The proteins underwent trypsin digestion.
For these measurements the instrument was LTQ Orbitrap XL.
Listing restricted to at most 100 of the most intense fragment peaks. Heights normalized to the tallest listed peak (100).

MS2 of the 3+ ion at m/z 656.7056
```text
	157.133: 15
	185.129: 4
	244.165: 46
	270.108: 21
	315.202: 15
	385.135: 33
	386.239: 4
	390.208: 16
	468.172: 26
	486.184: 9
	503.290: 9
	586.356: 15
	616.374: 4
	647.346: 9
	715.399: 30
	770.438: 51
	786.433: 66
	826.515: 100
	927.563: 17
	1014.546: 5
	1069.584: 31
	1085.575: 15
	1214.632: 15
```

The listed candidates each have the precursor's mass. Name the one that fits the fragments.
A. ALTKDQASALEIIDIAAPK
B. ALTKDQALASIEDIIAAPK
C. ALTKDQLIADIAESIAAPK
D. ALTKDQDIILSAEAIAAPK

Answer C: ALTKDQLIADIAESIAAPK. Matching the b and y ions to the spectrum gives 4 for A, 4 for B, 11 for C and 5 for D.

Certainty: 0.99
Annotation:
786.433 → y(8)
770.438 → b(7)
244.165 → y(2)
1069.584 → b(10)
715.399 → y(7)
157.133 → a(2)
315.202 → y(3)
1085.575 → y(11)
586.356 → y(6)
1014.546 → y(10)
185.129 → b(2)
386.239 → y(4)